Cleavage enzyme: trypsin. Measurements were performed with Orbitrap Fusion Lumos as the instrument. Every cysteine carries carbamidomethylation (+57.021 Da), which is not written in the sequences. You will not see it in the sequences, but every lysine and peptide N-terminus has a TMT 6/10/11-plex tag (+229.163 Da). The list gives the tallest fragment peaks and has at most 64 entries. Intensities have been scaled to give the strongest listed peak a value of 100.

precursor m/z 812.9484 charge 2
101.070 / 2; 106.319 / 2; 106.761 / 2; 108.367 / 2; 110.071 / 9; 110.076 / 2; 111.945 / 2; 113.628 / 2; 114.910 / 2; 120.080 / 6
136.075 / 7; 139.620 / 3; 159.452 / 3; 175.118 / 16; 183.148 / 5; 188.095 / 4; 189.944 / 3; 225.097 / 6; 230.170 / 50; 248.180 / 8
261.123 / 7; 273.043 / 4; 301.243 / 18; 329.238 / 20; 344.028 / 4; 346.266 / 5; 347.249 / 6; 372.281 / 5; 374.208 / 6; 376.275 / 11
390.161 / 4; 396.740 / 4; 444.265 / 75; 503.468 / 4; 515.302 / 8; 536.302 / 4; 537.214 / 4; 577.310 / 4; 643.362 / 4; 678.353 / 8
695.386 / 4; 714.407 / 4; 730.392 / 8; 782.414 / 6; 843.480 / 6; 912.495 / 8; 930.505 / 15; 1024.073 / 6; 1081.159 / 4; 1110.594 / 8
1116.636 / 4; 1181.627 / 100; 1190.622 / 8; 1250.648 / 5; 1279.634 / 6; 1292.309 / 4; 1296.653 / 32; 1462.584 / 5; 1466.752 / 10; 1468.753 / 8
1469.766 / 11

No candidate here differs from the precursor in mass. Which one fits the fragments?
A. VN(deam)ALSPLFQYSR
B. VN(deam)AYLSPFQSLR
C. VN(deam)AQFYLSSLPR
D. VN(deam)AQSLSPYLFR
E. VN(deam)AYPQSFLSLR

The answer is D. b and y ions that find a matching peak: 7 for A, 10 for B, 8 for C, 14 for D and 9 for E.

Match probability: 99%
Ion assignments: 1181.63 = y10; 444.27 = b2; 230.17 = whole tag; 1296.65 = y11; 329.24 = b1; 301.24 = a1; 175.12 = y1; 930.51 = b7; 730.39 = b5; 1110.59 = y9; 912.50 = b7-H2O; 678.35 = y5-NH3; 515.30 = b3; 1190.62 = b9; 136.08 = imm(Y); 261.12 = PY internal; 1279.63 = y11-NH3; 120.08 = imm(F); 782.41 = y6; 374.21 = PYL internal; 843.48 = b6; 643.36 = b4; 695.39 = y5; 101.07 = imm(Q)